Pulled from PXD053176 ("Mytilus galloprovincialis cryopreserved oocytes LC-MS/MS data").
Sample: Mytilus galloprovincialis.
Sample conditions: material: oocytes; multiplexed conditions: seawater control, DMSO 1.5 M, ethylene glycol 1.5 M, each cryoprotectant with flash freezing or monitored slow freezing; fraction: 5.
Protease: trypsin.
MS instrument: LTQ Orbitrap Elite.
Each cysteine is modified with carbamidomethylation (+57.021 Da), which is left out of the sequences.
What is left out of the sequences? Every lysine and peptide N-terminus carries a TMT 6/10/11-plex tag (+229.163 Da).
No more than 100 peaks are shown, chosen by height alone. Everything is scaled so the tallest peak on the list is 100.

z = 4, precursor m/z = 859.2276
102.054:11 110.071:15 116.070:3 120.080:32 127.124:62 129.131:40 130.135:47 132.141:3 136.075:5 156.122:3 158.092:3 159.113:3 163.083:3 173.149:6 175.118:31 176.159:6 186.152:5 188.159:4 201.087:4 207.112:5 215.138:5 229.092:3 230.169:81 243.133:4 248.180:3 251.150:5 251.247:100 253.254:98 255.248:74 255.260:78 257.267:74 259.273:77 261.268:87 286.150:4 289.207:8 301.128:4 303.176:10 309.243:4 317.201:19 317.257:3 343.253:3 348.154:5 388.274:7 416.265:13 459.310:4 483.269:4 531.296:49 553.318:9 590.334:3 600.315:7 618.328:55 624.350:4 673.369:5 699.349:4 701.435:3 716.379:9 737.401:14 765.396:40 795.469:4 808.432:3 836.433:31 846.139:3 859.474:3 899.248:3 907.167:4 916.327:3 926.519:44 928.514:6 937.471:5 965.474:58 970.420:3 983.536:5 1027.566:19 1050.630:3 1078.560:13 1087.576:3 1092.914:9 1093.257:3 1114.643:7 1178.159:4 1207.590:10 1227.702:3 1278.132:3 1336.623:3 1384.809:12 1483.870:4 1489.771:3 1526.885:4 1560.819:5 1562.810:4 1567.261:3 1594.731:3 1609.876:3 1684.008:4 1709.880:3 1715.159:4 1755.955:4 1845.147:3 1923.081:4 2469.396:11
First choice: SVDSFAEIEEQEKVKTPLYHIQR
Confidence: 0.99
PTMs: only the fixed ones; Chemical formula: C146[13C]12H252N35[15N]3O46; Precursor error: -1.4 ppm; Intensity explained: 49%; Protein match: ZP domain-containing protein (MGAL_10B092355A, A0A8B6GHH0); Protein's organism: Mytilus galloprovincialis; Neutral mass: 3432.881 Da; Order taken from the database: E10-V14, P17-L18, H20-I21
What each peak is: 175.12 is y1, 303.18 is y2, 553.32 is y4, 716.38 is y5, 926.52 is y7, 1027.57 is y8, 1384.81 is y9, 2469.40 is y16, 317.20 is b1, 416.27 is b2, 531.30 is b3, 618.33 is b4, 765.40 is b5, 836.43 is b6, 965.47 is b7, 1078.56 is b8, 1207.59 is b9, 158.09 is y1-NH3, 286.15 is y2-NH3, 699.35 is y5-NH3, 600.32 is b4-H2O, 289.21 is a1, 388.27 is a2, 590.33 is a4, 737.40 is a5, 808.43 is a6, 348.15 is internal FAE, 624.35 is internal PLYHI, 102.05 is immonium E, 110.07 is immonium H, 120.08 is immonium F, 136.08 is immonium Y, 230.17 is tag ion, 127.12 is reporter ion, 129.13 is reporter ion, 130.14 is reporter ion